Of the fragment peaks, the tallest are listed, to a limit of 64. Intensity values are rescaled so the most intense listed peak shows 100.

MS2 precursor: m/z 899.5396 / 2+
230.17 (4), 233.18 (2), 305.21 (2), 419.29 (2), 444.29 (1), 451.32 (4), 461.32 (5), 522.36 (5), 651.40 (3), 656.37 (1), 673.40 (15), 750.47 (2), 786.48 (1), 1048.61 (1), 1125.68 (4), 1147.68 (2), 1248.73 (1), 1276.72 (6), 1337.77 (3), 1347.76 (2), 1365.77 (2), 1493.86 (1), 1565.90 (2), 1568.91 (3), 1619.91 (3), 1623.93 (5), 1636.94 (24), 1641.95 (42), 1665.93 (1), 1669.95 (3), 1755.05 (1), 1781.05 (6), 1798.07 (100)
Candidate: (tmtpro)-RPDLYVVEAK(tmtpro)
Chance of being right: 0.99
Could also be: n/a
Mods: a TMTpro tag on the N-terminus and a TMTpro tag on K10 | Calculated mass: 1797.0646 Da | Error: +0.0 ppm | Explained intensity: 61% | Cleavages seen: 7 of 9 | Source protein: omega-amidase (NIT2, A0A9F2N8R2) | Precursor neutral mass: 1797.065 Da | Order taken from the database: P2-D3, Y5-V6
Explained peaks: y1 at 451.32, y2 at 522.36, y3 at 651.40, y4 at 750.47, y7 at 1125.68, y9 at 1337.77, b1 at 461.32, b3 at 673.40, b4 at 786.48, b6 at 1048.61, b7 at 1147.68, b8 at 1276.72, b9 at 1347.76, b3-NH3 at 656.37, a8 at 1248.73, prec at 1798.07, tag ion at 305.21

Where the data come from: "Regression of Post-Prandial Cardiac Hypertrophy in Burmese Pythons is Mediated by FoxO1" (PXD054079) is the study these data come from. organism=Python bivittatus. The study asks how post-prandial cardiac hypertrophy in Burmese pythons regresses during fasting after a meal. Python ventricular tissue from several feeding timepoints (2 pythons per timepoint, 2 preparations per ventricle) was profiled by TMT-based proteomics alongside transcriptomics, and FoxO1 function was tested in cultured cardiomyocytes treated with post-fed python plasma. Experimental condition: material: heart ventricle tissue; mixed: pooled feeding timepoints (TMT multiplex). Peptides were generated by digestion with trypsin. The mass spectrometer used for acquisition was Q Exactive HF-X. Processing: isotope clusters collapsed and converted to charge 1; other peaks left as measured.